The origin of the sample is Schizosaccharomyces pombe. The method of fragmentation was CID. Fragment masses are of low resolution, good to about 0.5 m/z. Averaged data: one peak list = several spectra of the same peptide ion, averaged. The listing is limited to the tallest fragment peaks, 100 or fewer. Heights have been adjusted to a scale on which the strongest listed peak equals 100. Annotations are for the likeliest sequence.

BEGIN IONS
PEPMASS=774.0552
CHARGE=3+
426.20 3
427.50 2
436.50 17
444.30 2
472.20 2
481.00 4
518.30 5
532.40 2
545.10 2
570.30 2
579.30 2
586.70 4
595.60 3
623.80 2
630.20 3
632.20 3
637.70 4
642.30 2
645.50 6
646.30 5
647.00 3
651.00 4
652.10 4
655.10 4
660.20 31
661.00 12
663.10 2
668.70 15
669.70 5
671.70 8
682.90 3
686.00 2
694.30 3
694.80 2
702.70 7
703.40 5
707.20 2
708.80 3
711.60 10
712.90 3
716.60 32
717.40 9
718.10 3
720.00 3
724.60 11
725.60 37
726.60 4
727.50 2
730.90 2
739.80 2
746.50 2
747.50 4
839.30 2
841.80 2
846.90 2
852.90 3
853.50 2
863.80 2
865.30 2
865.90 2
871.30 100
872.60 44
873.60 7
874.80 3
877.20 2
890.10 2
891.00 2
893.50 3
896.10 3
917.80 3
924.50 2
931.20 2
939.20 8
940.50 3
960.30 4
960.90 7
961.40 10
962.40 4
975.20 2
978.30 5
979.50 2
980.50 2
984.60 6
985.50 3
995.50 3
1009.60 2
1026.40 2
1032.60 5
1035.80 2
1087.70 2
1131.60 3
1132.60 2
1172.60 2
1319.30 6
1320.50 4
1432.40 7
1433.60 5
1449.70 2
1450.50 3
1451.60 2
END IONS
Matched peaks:
ion	m/z
y5	532.40
y6	645.50
y8	871.30
y8^2	436.50
y9	984.60
y10	1131.60
y12^2	671.70
y16^2	939.20
b7	978.30
b10^2	668.70
b11	1449.70
b11^2	725.60
y8-18	853.50
b3-18	426.20
b7-17	961.40
b11-18^2	716.60
b7-17 13C	962.40
y9 13C	985.50
y10 13C	1132.60
Possible peptides:
1) QEWPHNWPNFIPEIVQASK (almost certain)
Molecular formula: C109H154N28O29
Monoisotopic mass: 2319.1437 Da
Share of listed intensity explained: 43%
Bond coverage: 7 of 18
Organism: Schizosaccharomyces pombe
Residues the ladder does not order: Q1-W3, P4-W7, P8-N9, P12-E13, V15-K19